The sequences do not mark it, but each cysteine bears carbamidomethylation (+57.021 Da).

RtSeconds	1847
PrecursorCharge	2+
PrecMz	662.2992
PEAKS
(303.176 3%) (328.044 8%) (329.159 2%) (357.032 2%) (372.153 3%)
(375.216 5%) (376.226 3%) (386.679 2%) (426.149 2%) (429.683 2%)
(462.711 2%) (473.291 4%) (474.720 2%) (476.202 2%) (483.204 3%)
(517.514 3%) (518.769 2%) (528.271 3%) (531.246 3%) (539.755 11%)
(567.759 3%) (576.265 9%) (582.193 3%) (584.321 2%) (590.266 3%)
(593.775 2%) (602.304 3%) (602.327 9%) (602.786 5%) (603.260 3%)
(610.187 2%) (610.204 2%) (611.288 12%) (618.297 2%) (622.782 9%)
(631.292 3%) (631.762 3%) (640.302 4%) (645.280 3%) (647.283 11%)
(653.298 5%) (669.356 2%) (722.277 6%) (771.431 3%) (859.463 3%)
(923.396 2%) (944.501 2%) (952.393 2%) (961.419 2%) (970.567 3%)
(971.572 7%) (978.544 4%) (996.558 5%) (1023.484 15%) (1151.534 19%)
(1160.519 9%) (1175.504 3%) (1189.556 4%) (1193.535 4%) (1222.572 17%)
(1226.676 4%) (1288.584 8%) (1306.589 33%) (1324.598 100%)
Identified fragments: 303.176 y2 +QR; 473.291 y4 +VA; 1023.484 y9; 1151.534 y10 +Q; 576.265 y10++; 372.153 b4; 669.356 b7 +LAL; 567.759 y10-NH3++; 653.298 precursor-H2O++
Putative IDs:
1. GDQALALEVAQR with an iron(III) ion in place of three protons (+52.911 Da) (unlocalised) | 40%

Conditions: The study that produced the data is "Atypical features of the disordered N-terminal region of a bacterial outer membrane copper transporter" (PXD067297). The origin of the sample is Caulobacter vibrioides NA1000. Recorded for this sample: strain: NA1000; medium: PYE. The protein sample was treated with trypsin for digestion. The peptides were measured on timsTOF Pro.